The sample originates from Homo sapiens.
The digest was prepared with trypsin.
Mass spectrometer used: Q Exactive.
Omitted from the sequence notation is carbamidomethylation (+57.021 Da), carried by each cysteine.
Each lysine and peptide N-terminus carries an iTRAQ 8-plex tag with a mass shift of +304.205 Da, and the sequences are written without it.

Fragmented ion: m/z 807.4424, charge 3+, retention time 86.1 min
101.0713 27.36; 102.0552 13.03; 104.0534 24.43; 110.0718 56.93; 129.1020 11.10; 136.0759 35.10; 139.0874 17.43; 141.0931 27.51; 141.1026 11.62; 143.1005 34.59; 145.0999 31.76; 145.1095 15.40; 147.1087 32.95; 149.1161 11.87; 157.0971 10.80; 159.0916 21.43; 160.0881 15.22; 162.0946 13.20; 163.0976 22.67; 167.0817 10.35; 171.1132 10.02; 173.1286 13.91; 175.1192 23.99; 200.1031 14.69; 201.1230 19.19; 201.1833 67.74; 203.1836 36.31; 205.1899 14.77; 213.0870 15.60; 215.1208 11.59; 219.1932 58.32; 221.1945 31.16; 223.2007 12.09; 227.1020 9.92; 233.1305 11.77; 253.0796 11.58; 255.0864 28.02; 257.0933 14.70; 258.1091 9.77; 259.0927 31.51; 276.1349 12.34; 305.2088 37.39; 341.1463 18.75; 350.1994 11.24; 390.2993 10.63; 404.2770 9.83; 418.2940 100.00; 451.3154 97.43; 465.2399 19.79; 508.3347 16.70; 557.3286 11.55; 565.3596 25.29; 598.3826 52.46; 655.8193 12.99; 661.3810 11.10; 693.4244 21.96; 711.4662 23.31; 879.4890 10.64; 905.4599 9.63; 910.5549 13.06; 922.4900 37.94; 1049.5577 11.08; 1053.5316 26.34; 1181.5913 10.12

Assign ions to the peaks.
m/z 451.3154: y1
m/z 598.3826: y2
m/z 711.4662: y3
m/z 910.5549: y5
m/z 418.2940: b1
m/z 565.3596: b2
m/z 693.4244: b3
m/z 922.4900: b5
m/z 1053.5316: b6
m/z 1181.5913: b7
m/z 905.4599: b5-NH3
m/z 390.2993: a1
m/z 101.0713: imm. Q
m/z 102.0552: imm. E
m/z 104.0534: imm. M
m/z 305.2088: cleaved tag

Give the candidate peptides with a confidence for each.
IFQNDMQETVAQLFK - 0.99